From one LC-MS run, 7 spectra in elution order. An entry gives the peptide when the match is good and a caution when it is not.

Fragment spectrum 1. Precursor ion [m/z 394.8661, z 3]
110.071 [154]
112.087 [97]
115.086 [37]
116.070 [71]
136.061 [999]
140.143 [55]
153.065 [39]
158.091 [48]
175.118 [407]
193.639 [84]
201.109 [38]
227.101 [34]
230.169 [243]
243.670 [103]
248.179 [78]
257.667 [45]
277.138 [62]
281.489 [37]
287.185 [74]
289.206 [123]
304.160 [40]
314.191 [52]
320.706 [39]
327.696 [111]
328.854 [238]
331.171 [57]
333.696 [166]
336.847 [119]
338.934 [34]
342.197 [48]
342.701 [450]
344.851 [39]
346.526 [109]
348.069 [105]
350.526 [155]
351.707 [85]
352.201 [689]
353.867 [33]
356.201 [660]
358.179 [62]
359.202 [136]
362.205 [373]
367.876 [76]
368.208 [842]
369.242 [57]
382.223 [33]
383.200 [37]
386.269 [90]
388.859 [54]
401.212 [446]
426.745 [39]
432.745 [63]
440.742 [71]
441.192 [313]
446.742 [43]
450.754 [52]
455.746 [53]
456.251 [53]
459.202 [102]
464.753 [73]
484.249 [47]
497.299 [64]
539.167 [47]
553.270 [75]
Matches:
  [+229.1629]-RQST[+79.9663]PER (95%)
Monoisotopic mass: 1181.5757 Da
Share of listed intensity explained: 29%
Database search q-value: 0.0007
Measured neutral mass: 1181.576 Da
Assignments: Imm-R-17 at 112.09, y_1-17 at 158.09, y_1 at 175.12, b_1(2+) at 193.64, y_3(2+) at 201.11, whole tag at 230.17, b_2(2+) at 257.67, y_2 at 304.16, b_4-98(2+) at 342.70, p-98(3+) at 362.21, y_3-18 at 383.20, b_1 at 386.27, p-18(3+) at 388.86, y_3 at 401.21, b_6-98(2+) at 455.75, b_6-98(2+) 13C at 456.25, y_4-98 at 484.25, b_2-17 at 497.30

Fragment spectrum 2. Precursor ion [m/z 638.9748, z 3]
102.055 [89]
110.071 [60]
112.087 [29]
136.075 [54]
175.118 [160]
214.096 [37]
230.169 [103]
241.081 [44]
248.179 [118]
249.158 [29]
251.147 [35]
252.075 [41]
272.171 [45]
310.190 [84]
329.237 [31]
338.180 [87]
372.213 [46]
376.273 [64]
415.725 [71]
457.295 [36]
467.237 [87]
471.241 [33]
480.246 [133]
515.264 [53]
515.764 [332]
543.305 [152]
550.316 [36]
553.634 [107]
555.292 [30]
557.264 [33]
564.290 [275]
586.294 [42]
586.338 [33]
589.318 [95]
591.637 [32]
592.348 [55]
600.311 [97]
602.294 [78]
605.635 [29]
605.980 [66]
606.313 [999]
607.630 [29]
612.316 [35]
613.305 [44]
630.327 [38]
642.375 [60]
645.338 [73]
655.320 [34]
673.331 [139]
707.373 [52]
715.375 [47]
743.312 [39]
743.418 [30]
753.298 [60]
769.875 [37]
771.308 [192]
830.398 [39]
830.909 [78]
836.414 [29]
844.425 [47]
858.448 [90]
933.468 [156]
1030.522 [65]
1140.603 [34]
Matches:
  [+229.1629]-ANQVTDESLES[+79.9663]TRR (65%)
  [+229.1629]-ANQVTDESLEST[+79.9663]RR (25%)
  [+229.1629]-ANQVTDES[+79.9663]LESTRR (5%)
Too few site-determining ions to place the modification firmly.
Measured neutral mass: 1913.903 Da
Assignments, taking the likeliest candidate: Imm-E at 102.06, Imm-R-17 at 112.09, y_1 at 175.12, whole tag at 230.17, y_4-98(2+) at 251.15, y_6-98(2+) at 372.21, y_7-98(2+) at 415.73, y_8-98(2+) at 480.25, b_3 at 543.31, p-98(3+) at 606.31, y_5-98 at 630.33, b_4 at 642.38, b_5 at 743.42, b_6 at 858.45

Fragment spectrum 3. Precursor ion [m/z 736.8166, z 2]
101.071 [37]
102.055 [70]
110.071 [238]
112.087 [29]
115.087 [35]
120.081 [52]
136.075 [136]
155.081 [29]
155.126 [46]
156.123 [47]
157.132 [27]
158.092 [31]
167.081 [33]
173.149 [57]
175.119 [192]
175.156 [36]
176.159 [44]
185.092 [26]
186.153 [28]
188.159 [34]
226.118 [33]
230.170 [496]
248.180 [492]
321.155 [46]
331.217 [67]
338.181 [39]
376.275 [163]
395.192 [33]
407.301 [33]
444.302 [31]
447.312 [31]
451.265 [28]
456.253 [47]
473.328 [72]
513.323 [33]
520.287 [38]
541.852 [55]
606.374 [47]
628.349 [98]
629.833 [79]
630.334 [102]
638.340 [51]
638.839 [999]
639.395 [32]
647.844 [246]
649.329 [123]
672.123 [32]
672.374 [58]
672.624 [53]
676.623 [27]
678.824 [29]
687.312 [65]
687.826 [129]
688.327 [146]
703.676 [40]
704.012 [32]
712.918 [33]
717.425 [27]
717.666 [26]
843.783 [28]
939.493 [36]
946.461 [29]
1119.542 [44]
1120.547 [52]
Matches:
  [+229.1629]-TLS[+79.9663]DES[+79.9663]IYR (99%)
Monoisotopic mass: 1471.6200 Da
Share of listed intensity explained: 31%
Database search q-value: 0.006
Measured neutral mass: 1471.619 Da
Assignments: Imm-E at 102.06, Imm-R-17 at 112.09, Imm-Y at 136.08, y_1-17 at 158.09, y_1 at 175.12, whole tag at 230.17, y_2-17 at 321.16, b_1 at 331.22, y_2 at 338.18, b_2 at 444.30, y_3 at 451.27, b_3-98 at 513.32, y_4-98 at 520.29, b_4-98 at 628.35, y_5-98 at 649.33, p-98(2+) at 687.83, p-98(2+) 13C at 688.33

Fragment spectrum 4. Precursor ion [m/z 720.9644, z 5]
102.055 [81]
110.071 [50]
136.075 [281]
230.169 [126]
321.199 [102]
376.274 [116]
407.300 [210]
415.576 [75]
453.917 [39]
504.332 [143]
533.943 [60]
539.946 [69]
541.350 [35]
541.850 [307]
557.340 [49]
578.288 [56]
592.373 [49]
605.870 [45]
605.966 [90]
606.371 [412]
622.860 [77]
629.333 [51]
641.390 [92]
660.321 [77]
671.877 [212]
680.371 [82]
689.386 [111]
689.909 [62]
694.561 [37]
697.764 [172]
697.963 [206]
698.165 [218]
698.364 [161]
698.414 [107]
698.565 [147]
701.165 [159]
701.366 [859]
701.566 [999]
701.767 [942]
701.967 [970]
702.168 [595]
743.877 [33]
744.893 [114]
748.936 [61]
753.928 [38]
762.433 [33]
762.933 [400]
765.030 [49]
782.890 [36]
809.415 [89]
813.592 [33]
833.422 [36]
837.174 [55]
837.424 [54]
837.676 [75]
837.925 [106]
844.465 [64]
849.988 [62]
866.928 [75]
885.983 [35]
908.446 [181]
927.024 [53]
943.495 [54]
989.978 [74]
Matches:
  [+229.1629]-LLK[+229.1629]PGDEPSEYT[+79.9663]DEEDMK[+229.1629]DHQK[+229.1629] (98%)
Monoisotopic mass: 3599.7878 Da
Share of listed intensity explained: 70%
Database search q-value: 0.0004
Measured neutral mass: 3599.786 Da
Assignments: Imm-E at 102.06, Imm-H at 110.07, Imm-Y at 136.08, whole tag at 230.17, y_3(2+) at 321.20, y_1 at 376.27, b_3(2+) at 407.30, y_6(3+) at 415.58, y_7(3+) at 453.92, y_2 at 504.33, y_9(3+) at 539.95, b_6(2+) at 541.85, y_5(2+) at 557.34, y_10(3+) at 578.29, b_7(2+) at 606.37, y_6(2+) at 622.86, y_3 at 641.39, y_7(2+) at 680.37, b_9(2+) at 698.41, p-98(5+) at 701.37, p-98(5+) 13C at 701.57, p-98(5+) 13C2 at 701.77, p-98(5+) 13C3 at 701.97, y_8(2+) at 744.89, b_10-18(2+) at 753.93, b_10(2+) at 762.93, y_9(2+) at 809.42, b_3 at 813.59, b_11(2+) at 844.47, y_10(2+) at 866.93, b_12-98(2+) at 885.98, y_11-98(2+) at 908.45, b_13-98(2+) at 943.50, y_12-98(2+) at 989.98

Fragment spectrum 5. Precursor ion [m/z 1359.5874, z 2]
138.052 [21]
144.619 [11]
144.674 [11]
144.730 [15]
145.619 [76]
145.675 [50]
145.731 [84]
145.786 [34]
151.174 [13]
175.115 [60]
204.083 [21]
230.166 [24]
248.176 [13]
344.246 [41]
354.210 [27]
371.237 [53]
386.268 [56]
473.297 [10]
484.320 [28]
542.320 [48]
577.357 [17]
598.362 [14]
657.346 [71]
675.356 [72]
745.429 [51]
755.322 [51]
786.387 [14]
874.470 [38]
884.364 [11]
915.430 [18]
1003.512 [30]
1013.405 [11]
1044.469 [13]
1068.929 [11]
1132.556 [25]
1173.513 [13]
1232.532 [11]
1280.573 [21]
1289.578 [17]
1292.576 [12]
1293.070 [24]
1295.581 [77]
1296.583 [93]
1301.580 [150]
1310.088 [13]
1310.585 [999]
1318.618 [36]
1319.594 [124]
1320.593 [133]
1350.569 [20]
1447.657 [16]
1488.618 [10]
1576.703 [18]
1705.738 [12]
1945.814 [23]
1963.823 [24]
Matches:
  [+229.1629]-RSS[+79.9663]DEEEEEGEEEEFNLPVR (85%)
  [+229.1629]-RS[+79.9663]SDEEEEEGEEEEFNLPVR (15%)
Too few site-determining ions to place the modification firmly.
Monoisotopic mass: 2717.1544 Da
Share of listed intensity explained: 66%
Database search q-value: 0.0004
Measured neutral mass: 2717.160 Da
Assignments, taking the likeliest candidate: y_1 at 175.12, y_3-17 at 354.21, y_3 at 371.24, b_1 at 386.27, b_2 at 473.30, y_4 at 484.32, b_3-98 at 542.32, y_5 at 598.36, b_4-98 at 657.35, y_6 at 745.43, b_4 at 755.32, b_5-98 at 786.39, y_7 at 874.47, b_5 at 884.36, b_6-98 at 915.43, y_8 at 1003.51, b_6 at 1013.41, b_7-98 at 1044.47, b_16-98(2+) at 1068.93, y_9 at 1132.56, b_8-98 at 1173.51, y_11-17 at 1301.58, p-98(2+) at 1310.59, y_11 at 1318.62, p-18(2+) at 1350.57, y_12 at 1447.66, b_11-98 at 1488.62, y_13 at 1576.70, y_14 at 1705.74, y_16-18 at 1945.81, y_16 at 1963.82

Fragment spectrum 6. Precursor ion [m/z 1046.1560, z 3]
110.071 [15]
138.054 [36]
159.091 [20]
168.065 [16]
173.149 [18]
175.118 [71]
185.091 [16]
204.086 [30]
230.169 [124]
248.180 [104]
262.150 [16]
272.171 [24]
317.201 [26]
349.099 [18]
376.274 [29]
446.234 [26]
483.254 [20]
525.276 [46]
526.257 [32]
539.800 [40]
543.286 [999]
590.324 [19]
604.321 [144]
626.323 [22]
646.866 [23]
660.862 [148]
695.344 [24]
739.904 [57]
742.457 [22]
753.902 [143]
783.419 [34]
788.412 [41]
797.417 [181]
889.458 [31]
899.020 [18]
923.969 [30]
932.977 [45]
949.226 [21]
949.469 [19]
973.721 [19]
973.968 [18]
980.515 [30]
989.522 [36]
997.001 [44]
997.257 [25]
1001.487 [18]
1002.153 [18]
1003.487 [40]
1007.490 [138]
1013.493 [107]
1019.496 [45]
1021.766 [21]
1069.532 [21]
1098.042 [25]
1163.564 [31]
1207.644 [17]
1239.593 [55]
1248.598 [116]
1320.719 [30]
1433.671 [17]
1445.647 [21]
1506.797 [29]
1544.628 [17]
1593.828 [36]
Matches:
  [+229.1629]-SSGMK[+229.1629]EELWSPSSIC[+57.0215]GMST[+79.9663]PPSSR (90%)
  [+229.1629]-SSGMK[+229.1629]EELWSPSSIC[+57.0215]GMS[+79.9663]TPPSSR (5%)
Too few site-determining ions to place the modification firmly.
Monoisotopic mass: 3135.4482 Da
Share of listed intensity explained: 73%
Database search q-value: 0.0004
Measured neutral mass: 3135.446 Da
Assignments, taking the likeliest candidate: Imm-W at 159.09, y_1 at 175.12, internal SP at 185.09, whole tag at 230.17, y_2 at 262.15, b_1 at 317.20, internal C[+57.0215]GM at 349.10, y_4 at 446.23, y_5-18 at 525.28, y_5-17 at 526.26, b_6(2+) at 539.80, y_5 at 543.29, b_7(2+) at 604.32, y_6-98 at 626.32, b_8(2+) at 660.86, b_9(2+) at 753.90, b_10-18(2+) at 788.41, b_10(2+) at 797.42, b_12(2+) at 889.46, b_13-18(2+) at 923.97, b_13(2+) at 932.98, b_14-18(2+) at 980.52, b_14(2+) at 989.52, p-98(3+) at 1013.49, b_15(2+) at 1069.53, b_16(2+) at 1098.04, b_17(2+) at 1163.56, b_7 at 1207.64, b_19-98(2+) at 1248.60, b_8 at 1320.72, y_14-98 at 1445.65, b_9 at 1506.80, b_10 at 1593.83

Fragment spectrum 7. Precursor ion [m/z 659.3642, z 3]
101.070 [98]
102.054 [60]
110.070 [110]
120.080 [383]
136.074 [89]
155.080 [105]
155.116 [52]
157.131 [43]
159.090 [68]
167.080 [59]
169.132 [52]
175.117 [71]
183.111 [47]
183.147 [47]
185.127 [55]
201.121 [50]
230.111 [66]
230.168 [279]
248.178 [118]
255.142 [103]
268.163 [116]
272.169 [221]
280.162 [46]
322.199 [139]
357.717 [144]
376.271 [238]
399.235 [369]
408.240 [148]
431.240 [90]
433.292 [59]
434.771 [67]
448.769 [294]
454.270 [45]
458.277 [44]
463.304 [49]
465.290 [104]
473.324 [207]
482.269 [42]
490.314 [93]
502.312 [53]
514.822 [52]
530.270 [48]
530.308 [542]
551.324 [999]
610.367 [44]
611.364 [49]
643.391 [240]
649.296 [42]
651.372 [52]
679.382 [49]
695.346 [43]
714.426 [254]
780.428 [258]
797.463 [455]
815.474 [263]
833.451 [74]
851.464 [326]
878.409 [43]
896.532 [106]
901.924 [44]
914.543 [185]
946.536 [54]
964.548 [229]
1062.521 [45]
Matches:
  [+229.1629]-SNVIATVLATQPS[+79.9663]IPR (99%)
Monoisotopic mass: 1975.0706 Da
Share of listed intensity explained: 58%
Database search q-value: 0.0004
Measured neutral mass: 1975.071 Da
Assignments: Imm-Q at 101.07, internal IA-28 at 157.13, y_1 at 175.12, internal TV-18 at 183.11, internal IA at 185.13, internal TV at 201.12, internal TQ at 230.11, whole tag at 230.17, y_2-17 at 255.14, y_2 at 272.17, b_2 at 431.24, y_4-98 at 454.27, a_3 at 502.31, b_3 at 530.31, y_5-98 at 551.32, b_4 at 643.39, y_5 at 649.30, y_6-98 at 679.38, b_5 at 714.43, y_7-98 at 780.43, b_6-18 at 797.46, b_6 at 815.47, y_8-98 at 851.46, y_7 at 878.41, b_7-18 at 896.53, b_7 at 914.54, y_9-98 at 964.55, y_9 at 1062.52

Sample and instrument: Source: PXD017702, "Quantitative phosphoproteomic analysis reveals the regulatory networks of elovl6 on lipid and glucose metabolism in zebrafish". The sample was prepared from Danio rerio. The peptides result from digestion with trypsin. Acquired on Q Exactive Plus with HCD.